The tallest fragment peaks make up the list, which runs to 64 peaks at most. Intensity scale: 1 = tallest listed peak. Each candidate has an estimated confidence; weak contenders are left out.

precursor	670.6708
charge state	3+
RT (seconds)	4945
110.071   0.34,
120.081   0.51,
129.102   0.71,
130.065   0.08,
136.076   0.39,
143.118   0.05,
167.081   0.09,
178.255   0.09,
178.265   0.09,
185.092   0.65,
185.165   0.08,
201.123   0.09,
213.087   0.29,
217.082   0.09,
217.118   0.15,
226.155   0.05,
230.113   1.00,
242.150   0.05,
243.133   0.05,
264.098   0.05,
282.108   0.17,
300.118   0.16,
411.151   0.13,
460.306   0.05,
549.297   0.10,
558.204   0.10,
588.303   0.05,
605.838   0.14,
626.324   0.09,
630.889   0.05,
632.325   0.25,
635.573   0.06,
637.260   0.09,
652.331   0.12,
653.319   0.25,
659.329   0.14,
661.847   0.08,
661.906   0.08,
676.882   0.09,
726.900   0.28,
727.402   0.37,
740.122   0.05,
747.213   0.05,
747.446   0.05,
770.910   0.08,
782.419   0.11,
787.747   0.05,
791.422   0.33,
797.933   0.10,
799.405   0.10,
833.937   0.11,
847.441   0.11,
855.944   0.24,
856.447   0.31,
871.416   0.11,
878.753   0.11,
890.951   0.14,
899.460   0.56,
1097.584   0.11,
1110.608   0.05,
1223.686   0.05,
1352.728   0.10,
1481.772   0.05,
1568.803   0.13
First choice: DPSEEIEILLRYGQHPN
Confidence: firm
Lower-ranked matches: none found
Mods: none; Calculated monoisotopic mass: 2008.9854 Da; Neutral mass: 2008.991 Da
Ion assignments: 110.071 [Imm-H], 136.076 [Imm-Y], 185.092 [a2], 213.087 [b2], 217.082 [int SE], 230.113 [y2], 243.133 [int EI], 282.108 [b3-18], 300.118 [b3], 411.151 [b4-18], 549.297 [y9(2+)], 558.204 [b5], 605.838 [y10(2+)], 632.325 [y16(3+)], 661.847 [y11-17(2+)], 726.900 [y12(2+)], 727.402 [y12(2+) iso1], 782.419 [y13-18(2+)], 791.422 [y13(2+)], 855.944 [y14(2+)], 856.447 [y14(2+) iso1], 871.416 [y7], 890.951 [b15(2+)], 899.460 [y15(2+)], 1097.584 [y9]

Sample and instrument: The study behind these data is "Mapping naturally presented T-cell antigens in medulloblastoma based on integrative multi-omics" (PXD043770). Species: Homo sapiens. Sample conditions: material: brain tumor tissue; clinical group: medulloblastoma; extract: HLA class II immunoprecipitation (Tü39 and L243). The samples were not digested with a protease. MS2 spectra: HCD, acquired on Orbitrap Fusion Lumos.